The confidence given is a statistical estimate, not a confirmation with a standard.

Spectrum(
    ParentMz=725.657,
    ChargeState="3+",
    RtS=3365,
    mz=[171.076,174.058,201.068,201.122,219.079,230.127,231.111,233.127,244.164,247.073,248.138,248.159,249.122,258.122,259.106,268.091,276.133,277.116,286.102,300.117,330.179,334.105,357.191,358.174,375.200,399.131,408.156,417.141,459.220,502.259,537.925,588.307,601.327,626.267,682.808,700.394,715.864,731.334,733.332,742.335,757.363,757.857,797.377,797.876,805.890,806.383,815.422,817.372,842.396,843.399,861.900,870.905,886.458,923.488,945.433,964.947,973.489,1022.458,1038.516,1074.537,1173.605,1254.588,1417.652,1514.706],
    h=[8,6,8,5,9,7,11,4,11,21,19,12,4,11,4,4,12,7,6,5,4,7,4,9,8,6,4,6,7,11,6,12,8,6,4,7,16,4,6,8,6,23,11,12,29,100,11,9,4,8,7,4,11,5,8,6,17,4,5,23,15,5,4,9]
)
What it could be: {"MDSTEPPYSEN[Deamidated]RYNEITK": "90%", "MDSTEPPYSENRYN[Deamidated]EITK": "5%"}
Mods: deamidation on N11 | Molecular formula: C92H139N23O36S | Calculated monoisotopic mass: 2173.9474 Da | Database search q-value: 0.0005 | Protein: Elongation factor 1-alpha (LOC115578801, A0A671YTV1) | Protein positions: 155-172 | Taxon: Sparus aurata | Measured neutral mass: 2173.949 Da | Residues whose order the peaks leave open: S9-E10, R12-I16, T17-K18
Peak identities (best match): 219.079 (a2), 247.073 (b2), 248.159 (y2), 334.105 (b3), 358.174 (internal-PPY), 417.141 (b4-H2O), 757.857 (y12++), 797.377 (y13-H2O++), 797.876 (y13-NH3++), 806.383 (y13++), 861.900 (y14-H2O++), 870.905 (y14++), 923.488 (y7), 964.947 (y16++), 1022.458 (y17++), 1038.516 (y8), 1254.588 (y10), 1417.652 (y11), 1514.706 (y12)

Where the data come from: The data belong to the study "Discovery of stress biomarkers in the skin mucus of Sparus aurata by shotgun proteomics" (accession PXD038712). Sample species: Sparus aurata. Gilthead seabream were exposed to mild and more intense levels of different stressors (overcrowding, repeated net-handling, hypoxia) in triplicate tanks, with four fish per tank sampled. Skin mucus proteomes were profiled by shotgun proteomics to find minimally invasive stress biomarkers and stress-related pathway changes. Recorded for this sample: material: skin mucus; treatment: hypoxia. The protease here was trypsin. Source instrument: Q Exactive.